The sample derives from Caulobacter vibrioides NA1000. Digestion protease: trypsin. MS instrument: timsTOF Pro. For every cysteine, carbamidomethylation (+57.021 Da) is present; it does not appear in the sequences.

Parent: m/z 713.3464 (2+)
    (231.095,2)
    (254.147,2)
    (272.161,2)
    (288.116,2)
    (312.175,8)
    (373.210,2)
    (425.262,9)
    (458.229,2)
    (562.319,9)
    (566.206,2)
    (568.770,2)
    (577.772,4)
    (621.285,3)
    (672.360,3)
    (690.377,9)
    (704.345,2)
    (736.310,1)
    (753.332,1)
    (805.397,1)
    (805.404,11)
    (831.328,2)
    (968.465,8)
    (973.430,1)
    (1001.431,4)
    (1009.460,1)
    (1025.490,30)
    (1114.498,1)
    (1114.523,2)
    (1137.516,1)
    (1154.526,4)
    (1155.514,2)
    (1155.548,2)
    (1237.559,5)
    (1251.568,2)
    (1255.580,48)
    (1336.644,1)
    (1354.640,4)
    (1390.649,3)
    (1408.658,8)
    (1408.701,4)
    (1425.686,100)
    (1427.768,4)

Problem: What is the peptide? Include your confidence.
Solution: AVTEGYDQHLHR (99%)

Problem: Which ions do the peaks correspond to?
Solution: 231.095 [int. TE], 254.147 [b_3-H2O], 272.161 [b_3], 288.116 [int. TEG], 312.175 [y_2], 425.262 [y_3], 458.229 [b_5], 562.319 [y_4], 568.770 [y_9-H2O++], 577.772 [y_9++], 621.285 [b_6], 690.377 [y_5], 704.345 [precursor-H2O++], 736.310 [b_7], 805.404 [y_6], 968.465 [y_7], 973.430 [a_9], 1001.431 [b_9], 1025.490 [y_8], 1114.523 [b_10], 1137.516 [y_9-NH3], 1154.526 [y_9], 1237.559 [y_10-H2O], 1251.568 [b_11], 1255.580 [y_10], 1336.644 [y_11-H2O], 1354.640 [y_11], 1425.686 [precursor]